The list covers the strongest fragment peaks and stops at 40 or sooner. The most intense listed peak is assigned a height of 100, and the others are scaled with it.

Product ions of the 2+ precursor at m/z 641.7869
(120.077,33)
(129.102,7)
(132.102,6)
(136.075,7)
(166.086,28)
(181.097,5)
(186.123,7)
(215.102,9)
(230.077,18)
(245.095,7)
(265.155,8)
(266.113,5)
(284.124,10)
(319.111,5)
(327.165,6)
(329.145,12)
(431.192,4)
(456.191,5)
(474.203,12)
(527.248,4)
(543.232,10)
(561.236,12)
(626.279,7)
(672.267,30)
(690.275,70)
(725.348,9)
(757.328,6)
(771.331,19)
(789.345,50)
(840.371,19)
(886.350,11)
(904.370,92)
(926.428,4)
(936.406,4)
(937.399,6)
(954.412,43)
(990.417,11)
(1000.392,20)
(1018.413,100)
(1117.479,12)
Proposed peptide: M(ox)PTQSEVDNVF
Confidence in the match: high, 95%
Formula: C54H83N13O21S | Bonds covered: 8 of 10 | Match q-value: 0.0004 | Protein's organism: Homo sapiens | Order not shown by the fragments: M1-P2, T3-Q4
Marked peaks: 166.086 -> y1; 181.097 -> b2-CH4SO; 215.102 -> VD internal; 230.077 -> DN internal; 245.095 -> b2; 265.155 -> y2; 327.165 -> PTQ internal; 329.145 -> VDN internal; 456.191 -> b4-H2O; 474.203 -> b4; 561.236 -> b5; 626.279 -> b6-CH4SO; 672.267 -> b6-H2O; 690.275 -> b6; 725.348 -> b7-CH4SO; 771.331 -> b7-H2O; 789.345 -> b7; 840.371 -> b8-CH4SO; 904.370 -> b8; 954.412 -> b9-CH4SO; 990.417 -> a9; 1018.413 -> b9; 1117.479 -> b10

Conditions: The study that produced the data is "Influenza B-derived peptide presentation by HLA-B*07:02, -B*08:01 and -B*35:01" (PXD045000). Sample organism: Homo sapiens. The samples were not digested with a protease. Which instrument? Q Exactive.